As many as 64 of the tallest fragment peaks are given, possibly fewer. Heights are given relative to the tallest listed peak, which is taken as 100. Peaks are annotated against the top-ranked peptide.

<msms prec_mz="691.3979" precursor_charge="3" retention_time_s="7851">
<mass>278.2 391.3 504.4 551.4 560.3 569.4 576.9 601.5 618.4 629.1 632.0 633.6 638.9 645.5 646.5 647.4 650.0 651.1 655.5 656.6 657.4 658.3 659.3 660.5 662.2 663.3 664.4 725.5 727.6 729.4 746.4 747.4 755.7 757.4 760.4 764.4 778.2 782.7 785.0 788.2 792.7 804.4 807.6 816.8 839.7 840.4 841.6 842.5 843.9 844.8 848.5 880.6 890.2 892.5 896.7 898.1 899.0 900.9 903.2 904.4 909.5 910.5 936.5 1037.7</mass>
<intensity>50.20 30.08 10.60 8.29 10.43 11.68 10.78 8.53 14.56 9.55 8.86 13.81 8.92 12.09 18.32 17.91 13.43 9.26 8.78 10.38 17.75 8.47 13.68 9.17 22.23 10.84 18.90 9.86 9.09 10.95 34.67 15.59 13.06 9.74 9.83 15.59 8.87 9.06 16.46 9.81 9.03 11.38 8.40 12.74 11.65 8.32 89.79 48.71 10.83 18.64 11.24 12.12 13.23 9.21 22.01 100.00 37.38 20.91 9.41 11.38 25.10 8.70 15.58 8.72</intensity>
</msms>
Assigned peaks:
898.1  b16^2+
841.6  b15^2+
278.2  y2
746.4  y7
391.3  y3
909.5  y8
657.4  y6-H2O
785.0  b14^2+
747.4  y7 iso1
936.5  b8
618.4  y5
729.4  y7-NH3
504.4  y4
892.5  y8-NH3
910.5  y8 iso1
658.3  y6-H2O iso1
Sequence: K(+4)VADLYELVQYAGNIIPR(+6)
Certainty: 0.90
Alternative assignments: none found
Mods: a SILAC label on K1 and a heavy SILAC label on R18
Calculated monoisotopic mass: 2071.1711 Da
Share of listed intensity explained: 42%
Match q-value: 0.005
From protein: Vacuolar protein sorting-associated protein 35 (VPS35, Q96QK1)
Position in protein: 90-107
Protein's organism: Homo sapiens
Precursor neutral mass: 2071.172 Da

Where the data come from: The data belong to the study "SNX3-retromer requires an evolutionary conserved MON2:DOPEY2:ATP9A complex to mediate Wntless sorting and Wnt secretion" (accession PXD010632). Organism(s): Homo sapiens. Peptides were produced with trypsin as the protease. Instrument used: LTQ Orbitrap Velos. Fragmentation used: CID. Fragment tolerance: 0.5 m/z.